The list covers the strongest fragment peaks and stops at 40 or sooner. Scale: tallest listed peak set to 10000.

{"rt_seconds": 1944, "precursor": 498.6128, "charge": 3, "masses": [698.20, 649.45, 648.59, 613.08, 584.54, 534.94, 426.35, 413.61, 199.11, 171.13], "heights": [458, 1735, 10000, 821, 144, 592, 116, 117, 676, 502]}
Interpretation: VVAGVATALAH(cam)KYH
ID confidence: 20%
Also possible: VVAGVATALAHKYH(cam) [20%]; something unlisted [60%]
Precursor neutral mass: 1492.817 Da
Ions assigned (top candidate): 648.59 y12^2+ | 613.08 y11^2+ | 199.11 b2 | 534.94 y9^2+ | 171.13 a2 | 698.20 y13^2+ | 426.35 b5

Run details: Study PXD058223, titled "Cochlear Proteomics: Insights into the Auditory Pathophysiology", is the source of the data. The analysed material came from Mus musculus. Recorded for this sample: strain: BALB/c; material: cochlea. Enzyme: trypsin. MS2 spectra: CID, acquired on LTQ Orbitrap Velos. Expect fragment mass errors of up to 0.5 m/z.